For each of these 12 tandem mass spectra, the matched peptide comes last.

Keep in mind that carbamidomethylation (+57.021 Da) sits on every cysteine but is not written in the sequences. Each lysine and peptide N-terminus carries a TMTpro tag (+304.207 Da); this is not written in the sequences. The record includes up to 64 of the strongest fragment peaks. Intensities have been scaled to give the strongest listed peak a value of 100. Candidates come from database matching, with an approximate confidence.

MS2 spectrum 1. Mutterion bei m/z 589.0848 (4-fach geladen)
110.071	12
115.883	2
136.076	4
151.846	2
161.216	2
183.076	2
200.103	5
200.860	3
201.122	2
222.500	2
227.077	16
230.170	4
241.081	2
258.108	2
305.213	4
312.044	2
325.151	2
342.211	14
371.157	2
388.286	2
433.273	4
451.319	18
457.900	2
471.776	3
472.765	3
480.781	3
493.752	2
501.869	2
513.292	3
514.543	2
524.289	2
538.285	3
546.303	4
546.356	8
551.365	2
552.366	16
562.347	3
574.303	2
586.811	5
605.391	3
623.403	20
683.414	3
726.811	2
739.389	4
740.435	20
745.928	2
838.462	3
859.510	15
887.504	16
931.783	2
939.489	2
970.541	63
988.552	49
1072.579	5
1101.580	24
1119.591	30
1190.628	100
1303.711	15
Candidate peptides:
  AGLHGFTMALAQEVATK (confidence 0.99)
Fragment matches: 451.319: y1; 552.366: y2; 623.403: y3; 433.273: b2; 546.356: b3; 683.414: b4; 342.211: b4(2+); 740.435: b5; 887.504: b6; 988.552: b7; 1119.591: b8; 1190.628: b9; 1303.711: b10; 605.391: y3-18; 970.541: b7-18; 1101.580: b8-18; 586.811: b9-18(2+); 859.510: a6; 200.103: AQ internal; 258.108: QE internal; 110.071: imm. H; 305.213: intact tag

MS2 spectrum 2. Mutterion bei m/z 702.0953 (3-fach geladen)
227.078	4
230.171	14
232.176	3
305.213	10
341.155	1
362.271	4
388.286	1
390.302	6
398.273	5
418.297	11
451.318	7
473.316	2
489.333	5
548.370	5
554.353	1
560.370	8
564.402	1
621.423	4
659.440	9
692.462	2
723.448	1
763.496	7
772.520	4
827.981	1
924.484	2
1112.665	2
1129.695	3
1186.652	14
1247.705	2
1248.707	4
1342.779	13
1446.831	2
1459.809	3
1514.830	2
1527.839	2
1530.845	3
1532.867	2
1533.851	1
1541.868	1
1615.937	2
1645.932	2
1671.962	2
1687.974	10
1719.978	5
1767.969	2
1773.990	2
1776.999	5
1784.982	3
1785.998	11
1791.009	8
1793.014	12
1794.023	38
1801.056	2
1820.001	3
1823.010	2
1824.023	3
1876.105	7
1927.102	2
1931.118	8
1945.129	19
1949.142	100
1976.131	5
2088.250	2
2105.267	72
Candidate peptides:
  IAAVISNRPDAAGLK (confidence 0.90)
Fragment matches: 451.318: y1; 564.402: y2; 621.423: y3; 692.462: y4; 763.496: y5; 1615.937: y13; 418.297: b1; 489.333: b2; 560.370: b3; 659.440: b4; 772.520: b5; 1129.695: b8; 1112.665: b8-17; 390.302: a1; 305.213: intact tag

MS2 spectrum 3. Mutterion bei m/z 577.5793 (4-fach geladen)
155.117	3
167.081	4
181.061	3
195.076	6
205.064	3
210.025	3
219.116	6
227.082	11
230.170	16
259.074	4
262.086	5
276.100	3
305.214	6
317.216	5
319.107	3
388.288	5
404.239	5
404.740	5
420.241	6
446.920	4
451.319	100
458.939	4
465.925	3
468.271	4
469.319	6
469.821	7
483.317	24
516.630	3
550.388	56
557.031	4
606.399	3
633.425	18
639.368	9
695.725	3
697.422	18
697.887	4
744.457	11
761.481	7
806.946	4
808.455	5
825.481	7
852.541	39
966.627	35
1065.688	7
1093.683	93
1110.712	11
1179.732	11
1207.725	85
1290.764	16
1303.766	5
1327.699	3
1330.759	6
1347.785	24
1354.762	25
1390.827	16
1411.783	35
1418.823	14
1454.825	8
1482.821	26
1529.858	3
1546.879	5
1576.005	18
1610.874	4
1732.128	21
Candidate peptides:
  DKLQNM[Oxidation]GAQM[Oxidation]VK (confidence 0.99)
Fragment matches: 451.319: y1; 550.388: y2; 697.422: y3; 825.481: y4; 420.241: b1; 852.541: b2; 483.317: b3(2+); 1093.683: b4; 1207.725: b5; 1354.762: b6; 1411.783: b7; 1482.821: b8; 1610.874: b9; 633.425: y3-64; 761.481: y4-64; 808.455: y4-17; 1290.764: b6-64; 1347.785: b7-64; 697.887: b7-17(2+); 1418.823: b8-64; 1546.879: b9-64; 1065.688: a4; 1179.732: a5; 1454.825: a8; 205.064: M[Oxidation]G internal; 262.086: NM[Oxidation] internal; 276.100: QM[Oxidation] internal; 319.107: NM[Oxidation]G internal; 305.214: intact tag

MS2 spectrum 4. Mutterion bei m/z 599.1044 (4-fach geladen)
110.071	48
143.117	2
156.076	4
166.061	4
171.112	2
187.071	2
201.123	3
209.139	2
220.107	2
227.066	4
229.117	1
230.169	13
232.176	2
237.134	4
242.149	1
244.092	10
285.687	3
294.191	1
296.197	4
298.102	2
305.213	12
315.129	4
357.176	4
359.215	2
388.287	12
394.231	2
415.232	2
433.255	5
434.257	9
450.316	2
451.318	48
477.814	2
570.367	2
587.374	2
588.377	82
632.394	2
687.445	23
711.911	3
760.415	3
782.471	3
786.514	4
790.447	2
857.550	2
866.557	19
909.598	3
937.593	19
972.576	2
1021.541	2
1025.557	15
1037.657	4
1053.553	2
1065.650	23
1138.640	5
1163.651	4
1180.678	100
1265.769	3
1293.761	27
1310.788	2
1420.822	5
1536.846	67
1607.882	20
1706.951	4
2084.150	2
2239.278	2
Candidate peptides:
  EKAQDLQDAVVHK (confidence 0.99)
Fragment matches: 451.318: y1; 588.377: y2; 687.445: y3; 786.514: y4; 857.550: y5; 972.576: y6; 434.257: b1; 866.557: b2; 937.593: b3; 1065.650: b4; 1180.678: b5; 1293.761: b6; 1536.846: b8; 1607.882: b9; 1706.951: b10; 570.367: y2-18; 1163.651: b5-17; 760.415: b8-17(2+); 909.598: a3; 1037.657: a4; 1265.769: a6; 143.117: AV-28 internal; 171.112: AV internal; 187.071: DA internal; 201.123: DL-28 internal; 209.139: VH-28 internal; 229.117: DL internal; 237.134: VH internal; 242.149: LQ internal; 244.092: QD internal; 315.129: AQD internal; 357.176: QDL internal; 110.071: imm. H; 305.213: intact tag

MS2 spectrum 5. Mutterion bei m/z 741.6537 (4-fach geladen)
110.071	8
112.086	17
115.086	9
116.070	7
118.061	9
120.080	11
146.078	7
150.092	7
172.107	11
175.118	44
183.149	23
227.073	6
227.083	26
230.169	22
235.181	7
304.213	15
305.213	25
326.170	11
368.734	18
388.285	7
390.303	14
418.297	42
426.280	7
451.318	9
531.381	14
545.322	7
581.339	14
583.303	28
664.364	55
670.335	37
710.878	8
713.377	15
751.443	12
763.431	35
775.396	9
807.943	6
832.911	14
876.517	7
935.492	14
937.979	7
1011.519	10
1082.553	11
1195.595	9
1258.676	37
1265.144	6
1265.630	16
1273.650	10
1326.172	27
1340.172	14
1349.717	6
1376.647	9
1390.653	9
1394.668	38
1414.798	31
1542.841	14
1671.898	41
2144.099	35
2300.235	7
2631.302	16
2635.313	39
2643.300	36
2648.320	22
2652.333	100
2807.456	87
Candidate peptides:
  IMDVLGRPIDEAGPIACDEKR (confidence 0.99)
Fragment matches: 175.118: y1; 304.213: y2(2+); 368.734: y3(2+); 1011.519: y5; 1082.553: y6; 1349.717: y9; 710.878: y10(2+); 775.396: y11(2+); 832.911: y12(2+); 937.979: y14(2+); 2300.235: y18; 1273.650: y20(2+); 418.297: b1; 664.364: b3; 763.431: b4; 876.517: b5; 545.322: b7(2+); 1414.798: b10; 807.943: b12(2+); 1671.898: b13; 1265.144: y20-17(2+); 390.303: a1; 326.170: PID internal; 426.280: VLGR internal; 112.086: imm. R-17; 305.213: intact tag

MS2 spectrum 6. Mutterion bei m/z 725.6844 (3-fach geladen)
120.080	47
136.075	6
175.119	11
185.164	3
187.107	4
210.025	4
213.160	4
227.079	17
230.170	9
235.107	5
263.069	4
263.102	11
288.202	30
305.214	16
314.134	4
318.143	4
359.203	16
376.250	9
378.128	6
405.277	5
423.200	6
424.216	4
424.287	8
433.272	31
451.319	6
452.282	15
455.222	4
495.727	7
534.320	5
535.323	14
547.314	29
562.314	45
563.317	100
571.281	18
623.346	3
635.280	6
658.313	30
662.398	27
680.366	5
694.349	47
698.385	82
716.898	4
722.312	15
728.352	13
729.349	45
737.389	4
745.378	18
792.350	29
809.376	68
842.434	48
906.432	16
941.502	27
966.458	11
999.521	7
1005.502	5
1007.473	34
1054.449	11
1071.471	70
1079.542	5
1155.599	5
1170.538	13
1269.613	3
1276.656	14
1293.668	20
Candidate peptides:
  AGNM[Oxidation]DFDVVIASPDTM[Oxidation]R (confidence 0.99)
Fragment matches: 175.119: y1; 423.200: y3; 635.280: y5; 318.143: y5(2+); 722.312: y6; 906.432: y8; 1005.502: y9; 376.250: b1; 433.272: b2; 547.314: b3; 694.349: b4; 809.376: b5; 1071.471: b7; 1170.538: b8; 1269.613: b9; 359.203: y3-64; 571.281: y5-64; 658.313: y6-64; 729.349: y7-64; 842.434: y8-64; 941.502: y9-64; 1155.599: y11-64; 745.378: b5-64; 792.350: b5-17; 1007.473: b7-64; 1054.449: b7-17; 405.277: a2; 314.134: PDT internal; 378.128: DFD internal; 120.080: imm. F; 305.214: intact tag

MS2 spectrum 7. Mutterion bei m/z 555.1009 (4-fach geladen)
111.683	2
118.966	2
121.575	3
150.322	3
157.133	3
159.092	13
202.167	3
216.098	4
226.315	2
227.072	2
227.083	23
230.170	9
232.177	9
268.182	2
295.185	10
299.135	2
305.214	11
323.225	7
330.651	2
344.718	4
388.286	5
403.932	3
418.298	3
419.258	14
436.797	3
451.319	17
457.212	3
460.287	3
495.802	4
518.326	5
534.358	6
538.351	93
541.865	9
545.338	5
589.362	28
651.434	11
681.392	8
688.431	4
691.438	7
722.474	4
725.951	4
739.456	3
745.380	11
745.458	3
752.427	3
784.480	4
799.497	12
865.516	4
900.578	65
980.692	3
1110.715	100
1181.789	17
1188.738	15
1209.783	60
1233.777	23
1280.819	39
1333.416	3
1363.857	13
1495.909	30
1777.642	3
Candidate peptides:
  YKPLVATNAISK (confidence 0.99)
Fragment matches: 451.319: y1; 538.351: y2; 651.434: y3; 722.474: y4; 900.578: b2; 1110.715: b4; 1209.783: b5; 1280.819: b6; 691.438: b7(2+); 1495.909: b8; 495.802: y7-18(2+); 1363.857: b7-18; 739.456: b8-18(2+); 1181.789: a5; 216.098: TN internal; 305.214: intact tag

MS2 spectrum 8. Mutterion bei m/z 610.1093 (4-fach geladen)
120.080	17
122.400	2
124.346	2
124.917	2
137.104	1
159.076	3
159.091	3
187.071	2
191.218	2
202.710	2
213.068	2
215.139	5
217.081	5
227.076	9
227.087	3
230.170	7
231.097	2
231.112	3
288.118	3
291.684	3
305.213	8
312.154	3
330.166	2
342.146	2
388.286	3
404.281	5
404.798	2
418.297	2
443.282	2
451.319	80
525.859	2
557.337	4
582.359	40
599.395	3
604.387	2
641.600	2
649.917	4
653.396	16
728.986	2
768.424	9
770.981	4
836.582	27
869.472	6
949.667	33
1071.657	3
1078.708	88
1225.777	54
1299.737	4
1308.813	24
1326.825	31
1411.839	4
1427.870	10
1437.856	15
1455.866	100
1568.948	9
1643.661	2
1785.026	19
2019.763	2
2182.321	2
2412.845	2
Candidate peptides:
  VKLEFTELTDAMK (confidence 0.99)
Fragment matches: 451.319: y1; 582.359: y2; 291.684: y2(2+); 653.396: y3; 768.424: y4; 869.472: y5; 404.281: b1; 836.582: b2; 949.667: b3; 1078.708: b4; 1225.777: b5; 1326.825: b6; 1455.866: b7; 1568.948: b8; 1785.026: b10; 604.387: b5-18(2+); 1308.813: b6-18; 1437.856: b7-18; 1427.870: a7; 159.076: DA-28 internal; 187.071: DA internal; 215.139: LT internal; 217.081: TD internal; 231.097: TE internal; 288.118: TDA internal; 312.154: LTD-18 internal; 330.166: LTD internal; 120.080: imm. F; 305.213: intact tag

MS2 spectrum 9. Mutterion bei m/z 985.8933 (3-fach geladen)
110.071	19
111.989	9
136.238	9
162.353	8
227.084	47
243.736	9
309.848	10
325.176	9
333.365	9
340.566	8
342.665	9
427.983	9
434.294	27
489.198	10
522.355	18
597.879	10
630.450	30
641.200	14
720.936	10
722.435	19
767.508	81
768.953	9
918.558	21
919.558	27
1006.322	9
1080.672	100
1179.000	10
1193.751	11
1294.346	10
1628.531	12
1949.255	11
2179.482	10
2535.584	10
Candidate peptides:
  VLLHVVDLAPFDEGIDPVAEAK (confidence 0.90)
Fragment matches: 522.355: y2; 722.435: y4; 918.558: y6; 630.450: b3; 767.508: b4; 1080.672: b7; 1193.751: b8; 434.294: y1-17; 489.198: PFDE internal; 110.071: imm. H

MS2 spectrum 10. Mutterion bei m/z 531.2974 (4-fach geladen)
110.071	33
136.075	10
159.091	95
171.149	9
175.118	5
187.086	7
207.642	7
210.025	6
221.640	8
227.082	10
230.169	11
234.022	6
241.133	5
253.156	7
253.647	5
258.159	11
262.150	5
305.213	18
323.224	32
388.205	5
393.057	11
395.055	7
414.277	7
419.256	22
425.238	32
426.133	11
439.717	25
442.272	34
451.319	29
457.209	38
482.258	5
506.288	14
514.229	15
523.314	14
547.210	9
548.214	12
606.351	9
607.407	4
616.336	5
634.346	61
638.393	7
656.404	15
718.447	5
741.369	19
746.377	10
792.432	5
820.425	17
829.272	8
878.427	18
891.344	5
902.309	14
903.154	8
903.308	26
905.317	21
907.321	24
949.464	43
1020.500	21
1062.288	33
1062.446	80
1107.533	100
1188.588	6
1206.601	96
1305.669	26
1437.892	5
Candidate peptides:
  HITVVGHYGCSGVK (confidence 0.90)
Fragment matches: 451.319: y1; 607.407: y3; 442.272: b1; 221.640: b1(2+); 656.404: b3; 638.393: b3-18; 414.277: a1; 110.071: imm. H; 136.075: imm. Y; 305.213: intact tag

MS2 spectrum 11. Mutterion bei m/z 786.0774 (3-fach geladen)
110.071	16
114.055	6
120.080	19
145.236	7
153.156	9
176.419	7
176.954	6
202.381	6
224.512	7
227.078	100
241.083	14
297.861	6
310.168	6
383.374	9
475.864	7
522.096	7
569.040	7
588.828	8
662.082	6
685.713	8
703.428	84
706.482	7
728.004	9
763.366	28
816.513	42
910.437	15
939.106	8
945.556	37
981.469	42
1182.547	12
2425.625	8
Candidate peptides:
  ILGDLEETEAAFSQSASGAR (confidence 0.90)
Fragment matches: 763.366: y8; 910.437: y9; 981.469: y10; 703.428: b4; 816.513: b5; 945.556: b6; 120.080: imm. F

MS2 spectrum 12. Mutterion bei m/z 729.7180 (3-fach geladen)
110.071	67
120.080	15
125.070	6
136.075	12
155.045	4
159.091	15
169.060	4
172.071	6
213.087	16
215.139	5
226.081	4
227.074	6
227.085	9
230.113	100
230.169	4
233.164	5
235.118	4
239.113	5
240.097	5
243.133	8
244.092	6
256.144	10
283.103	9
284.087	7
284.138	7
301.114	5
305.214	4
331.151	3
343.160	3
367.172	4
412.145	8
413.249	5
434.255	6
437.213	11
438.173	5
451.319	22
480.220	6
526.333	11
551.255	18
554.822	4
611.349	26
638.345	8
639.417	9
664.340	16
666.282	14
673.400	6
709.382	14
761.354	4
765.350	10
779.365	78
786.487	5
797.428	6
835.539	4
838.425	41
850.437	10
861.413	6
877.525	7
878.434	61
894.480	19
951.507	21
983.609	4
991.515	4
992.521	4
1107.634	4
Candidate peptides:
  EFGAELIDGGPWCK (confidence 0.99)
Fragment matches: 451.319: y1; 611.349: y2; 797.428: y3; 894.480: y4; 434.255: b1; 638.345: b3; 709.382: b4; 838.425: b5; 951.507: b6; 343.160: IDGG internal; 120.080: imm. F; 159.091: imm. W; 305.214: intact tag

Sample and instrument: Enzyme: trypsin. These spectra were measured on Orbitrap Exploris 480. Peaks come from MaxQuant's processed lists, in which most multiply charged fragments are given as 1+.